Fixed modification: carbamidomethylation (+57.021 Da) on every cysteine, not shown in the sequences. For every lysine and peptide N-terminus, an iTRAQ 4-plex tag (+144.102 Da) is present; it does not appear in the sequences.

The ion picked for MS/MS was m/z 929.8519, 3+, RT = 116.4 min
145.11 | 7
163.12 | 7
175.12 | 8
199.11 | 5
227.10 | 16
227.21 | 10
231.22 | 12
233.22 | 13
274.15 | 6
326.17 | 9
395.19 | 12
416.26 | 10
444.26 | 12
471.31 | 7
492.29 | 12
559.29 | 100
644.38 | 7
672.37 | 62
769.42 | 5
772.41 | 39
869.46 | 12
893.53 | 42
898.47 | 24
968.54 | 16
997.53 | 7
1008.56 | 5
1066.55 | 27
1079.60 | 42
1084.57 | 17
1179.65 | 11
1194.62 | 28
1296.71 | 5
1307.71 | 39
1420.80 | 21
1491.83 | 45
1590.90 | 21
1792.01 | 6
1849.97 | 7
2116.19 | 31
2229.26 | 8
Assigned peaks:
175.12 y1 +R
492.29 y4 +GFL
893.53 y6 +KE
1008.56 y7 +D
1079.60 y8 +A
1194.62 y9 +D
1307.71 y10 +L
1420.80 y11 +I
1491.83 y12 +A
1590.90 y13 +V
2116.19 y18
2229.26 y19 +I
274.15 b1 +E
444.26 b3 +GL
559.29 b4 +D
672.37 b5 +I
769.42 b6 +P
898.47 b7 +E
997.53 b8 +V
1084.57 b9 +S
1296.71 b11 +LV
1066.55 b9-H2O
1179.65 b10-H2O
416.26 a3
644.38 a5
199.11 PE-CO internal
227.10 PE internal
326.17 DIP internal
145.11 whole tag
First choice: EGLDIPEVSLVAILDADKEGFLR
Estimated confidence: 0.99
Modifications: only the fixed ones | Chemical formula: C120[13C]6H207N29[15N]2O39 | Matched intensity: 82% | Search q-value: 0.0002 | Precursor neutral mass: 2786.534 Da

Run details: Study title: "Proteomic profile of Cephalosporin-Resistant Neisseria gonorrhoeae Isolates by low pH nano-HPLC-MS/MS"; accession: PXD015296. The material is from Neisseria gonorrhoeae. Recorded for this sample: material: cells; medium: GC agar; time: 20 h growth; extract: whole-cell lysate, tryptic peptides; itraq channels: reference strain ATCC 49226 (114) and three cephalosporin-resistant clinical isolates (115, 116, 117). Proteins were subjected to digestion with trypsin. Instrument: Q Exactive.